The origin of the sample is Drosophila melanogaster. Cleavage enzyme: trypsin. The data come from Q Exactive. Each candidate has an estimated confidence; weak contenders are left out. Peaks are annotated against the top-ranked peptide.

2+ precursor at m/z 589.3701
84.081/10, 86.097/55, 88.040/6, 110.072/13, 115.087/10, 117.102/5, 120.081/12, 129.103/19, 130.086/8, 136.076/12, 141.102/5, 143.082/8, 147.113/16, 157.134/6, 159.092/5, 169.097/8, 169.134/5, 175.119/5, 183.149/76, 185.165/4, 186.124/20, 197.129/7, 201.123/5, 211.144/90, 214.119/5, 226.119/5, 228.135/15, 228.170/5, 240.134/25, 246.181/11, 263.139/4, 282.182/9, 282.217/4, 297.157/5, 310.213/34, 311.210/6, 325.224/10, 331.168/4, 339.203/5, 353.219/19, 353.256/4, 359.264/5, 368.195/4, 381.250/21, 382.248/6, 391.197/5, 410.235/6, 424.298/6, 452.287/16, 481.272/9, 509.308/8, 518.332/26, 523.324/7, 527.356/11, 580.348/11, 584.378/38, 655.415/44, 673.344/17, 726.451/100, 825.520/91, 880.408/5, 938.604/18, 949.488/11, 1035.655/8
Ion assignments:
y1 +K	147.113
y2 +V	246.181
y3 +I	359.264
y5 +PA	527.356
y6 +G	584.378
y7 +A	655.415
y8 +A	726.451
y9 +V	825.520
y10 +L	938.604
y11 +P	1035.655
y11^2	518.332
b2 +AA	143.082
b3 +P	240.134
b4 +L	353.219
b5 +V	452.287
b6 +A	523.324
y1-18	129.103
y1-17	130.086
y2-18	228.170
a2	115.087
a4	325.224
AP-28 internal	141.102
AP internal	169.097
PL-28 internal	183.149
PL internal	211.144
AGP internal	226.119
APL internal	282.182
AAGP internal	297.157
PLV internal	310.213
GPAI internal	339.203
APLV internal	381.250
PLVAAG internal	509.308
immonium K-17	84.081
immonium L/I	86.097
Best match: AAPLVAAGPAIVK
Confidence: 0.99
PTMs: none | Formula: C55H96N14O14 | Monoisotopic mass: 1176.7230 Da | Bond coverage: 10 of 12 | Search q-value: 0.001 | Protein: RE04513p (Ccp84Ag, Q8MRD2) | Location: 182-194 | Observed mass: 1176.726 Da | Order not fixed by the main ion series: P9-A10